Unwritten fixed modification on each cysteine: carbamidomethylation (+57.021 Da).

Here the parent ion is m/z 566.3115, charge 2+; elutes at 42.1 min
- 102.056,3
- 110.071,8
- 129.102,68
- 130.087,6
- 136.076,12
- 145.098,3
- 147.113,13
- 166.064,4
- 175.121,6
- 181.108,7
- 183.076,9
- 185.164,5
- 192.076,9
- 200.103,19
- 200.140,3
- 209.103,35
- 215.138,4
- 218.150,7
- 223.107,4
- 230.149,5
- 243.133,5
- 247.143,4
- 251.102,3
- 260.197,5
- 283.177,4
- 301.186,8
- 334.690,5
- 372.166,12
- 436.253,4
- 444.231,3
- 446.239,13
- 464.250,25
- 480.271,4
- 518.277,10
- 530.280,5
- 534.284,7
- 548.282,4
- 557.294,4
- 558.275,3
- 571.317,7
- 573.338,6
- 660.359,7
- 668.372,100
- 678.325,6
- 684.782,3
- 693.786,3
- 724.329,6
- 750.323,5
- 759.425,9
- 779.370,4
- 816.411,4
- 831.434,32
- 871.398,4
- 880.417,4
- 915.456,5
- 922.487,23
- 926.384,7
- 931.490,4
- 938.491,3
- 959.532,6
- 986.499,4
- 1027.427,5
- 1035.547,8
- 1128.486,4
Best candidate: ATKYPPLGER (secure)
Formula: C51H82N14O15
Calculated mass: 1130.6084 Da
Precursor error: +0.0 ppm
Share of listed intensity explained: 37%
Cleavages seen: 5 of 9
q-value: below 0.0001
Neutral mass: 1130.608 Da
Assignments: 175.121 y1 +R; 571.317 y5; 668.372 y6 +P; 334.690 y6(2+); 831.434 y7 +Y; 959.532 y8 +K; 480.271 y8(2+); 301.186 b3 +ATK; 464.250 b4 +Y; 283.177 b3-18; 446.239 b4-18; 145.098 a2; 436.253 a4; 102.056 E immonium; 136.076 Y immonium
Probable second peptide in the scan: AHYVSPSEIK [z=2] - 147.113 y1; 209.103 b2; 260.197 y2; 372.166 b3; 660.359 y6; 759.425 y7; 871.398 b8; 922.487 y8

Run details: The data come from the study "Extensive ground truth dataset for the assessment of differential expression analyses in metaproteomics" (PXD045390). enzyme=trypsin. The fragmentation method was HCD, and the measurements were made on Orbitrap Exploris 480.